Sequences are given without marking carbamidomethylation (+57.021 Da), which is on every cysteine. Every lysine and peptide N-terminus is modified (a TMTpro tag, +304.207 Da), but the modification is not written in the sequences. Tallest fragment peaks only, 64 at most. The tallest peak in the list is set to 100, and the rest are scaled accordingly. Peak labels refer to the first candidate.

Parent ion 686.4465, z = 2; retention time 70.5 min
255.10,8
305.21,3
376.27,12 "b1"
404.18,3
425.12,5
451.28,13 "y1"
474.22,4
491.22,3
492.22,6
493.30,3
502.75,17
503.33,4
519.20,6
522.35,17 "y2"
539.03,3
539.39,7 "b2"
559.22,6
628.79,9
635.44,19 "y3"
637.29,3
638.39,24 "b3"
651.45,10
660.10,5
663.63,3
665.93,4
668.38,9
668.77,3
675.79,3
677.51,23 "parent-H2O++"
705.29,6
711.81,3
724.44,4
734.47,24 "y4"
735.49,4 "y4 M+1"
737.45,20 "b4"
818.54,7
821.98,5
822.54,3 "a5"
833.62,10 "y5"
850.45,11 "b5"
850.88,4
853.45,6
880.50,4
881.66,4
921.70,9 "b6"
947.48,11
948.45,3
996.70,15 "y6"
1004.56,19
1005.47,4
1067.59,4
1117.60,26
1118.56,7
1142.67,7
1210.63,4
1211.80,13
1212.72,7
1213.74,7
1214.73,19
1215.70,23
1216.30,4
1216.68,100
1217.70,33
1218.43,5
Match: AYVVLAK (0.99)
Molecular formula: C53[13C]14H112N10[15N]4O15
Explained intensity: 32%
Protein match: Acetyl-coenzyme A synthetase (KY5_6513, A0A291QII7)
Residues whose order the peaks leave open: none

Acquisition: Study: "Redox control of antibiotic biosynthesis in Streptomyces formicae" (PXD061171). The sample originates from Streptomyces formicae. Sample conditions: material: whole-cell biomass; medium: SFM agar; time: 5 days growth. Digestion protease: trypsin. Mass spectrometer Orbitrap Eclipse, fragmentation CID. Fragment tolerance: 0.5 m/z.